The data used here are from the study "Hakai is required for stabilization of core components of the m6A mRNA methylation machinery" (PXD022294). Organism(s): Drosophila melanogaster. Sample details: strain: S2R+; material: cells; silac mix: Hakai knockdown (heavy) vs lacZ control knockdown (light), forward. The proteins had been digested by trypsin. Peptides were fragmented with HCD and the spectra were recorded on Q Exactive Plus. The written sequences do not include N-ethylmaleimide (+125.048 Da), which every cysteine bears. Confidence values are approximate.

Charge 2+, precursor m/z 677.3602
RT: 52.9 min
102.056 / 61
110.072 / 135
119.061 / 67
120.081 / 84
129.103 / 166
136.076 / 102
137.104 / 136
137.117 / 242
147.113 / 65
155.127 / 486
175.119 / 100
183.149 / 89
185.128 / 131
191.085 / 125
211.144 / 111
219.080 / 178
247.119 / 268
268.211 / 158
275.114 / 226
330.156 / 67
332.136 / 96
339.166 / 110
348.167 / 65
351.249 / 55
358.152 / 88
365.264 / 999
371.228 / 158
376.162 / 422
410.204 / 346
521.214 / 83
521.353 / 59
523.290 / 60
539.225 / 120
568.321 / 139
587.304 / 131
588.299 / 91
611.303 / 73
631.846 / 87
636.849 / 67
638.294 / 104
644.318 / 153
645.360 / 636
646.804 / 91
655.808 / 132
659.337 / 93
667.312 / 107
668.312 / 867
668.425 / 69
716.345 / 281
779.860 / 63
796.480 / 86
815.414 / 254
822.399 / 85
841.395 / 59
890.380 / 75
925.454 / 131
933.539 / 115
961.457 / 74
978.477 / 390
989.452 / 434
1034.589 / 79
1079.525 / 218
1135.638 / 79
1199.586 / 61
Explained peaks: y1 = 155.127, y2 = 268.211, y3 = 365.264, y5 = 521.353, y6 = 668.425, y7 = 796.480, y8 = 933.539, y9 = 1034.589, y10 = 1135.638, y10 2+ = 568.321, b2 = 219.080, b8 = 890.380, b9 = 989.452, b11 = 1199.586, y1-H2O = 137.117, b9-CH4SO = 925.454, a2 = 191.085, a9 = 961.457, prec-CH4SO 2+ = 645.360, imm(H) = 110.072, imm(F) = 120.081
Peptide call: M[+15.9949]ATTHQFGVPLK[+8.0142] - 99%
PTMs: oxidation on M1 and a heavy SILAC label on K12; Calculated mass: 1352.7002 Da; Precursor error: +4.2 ppm; Explained intensity: 40%; Backbone bonds with an ion: 10 of 11; Protein: Rho GTPase-activating protein 68F (RhoGAP68F, Q9VTU3); Observed mass: 1352.706 Da; Order taken from the database: M1-A2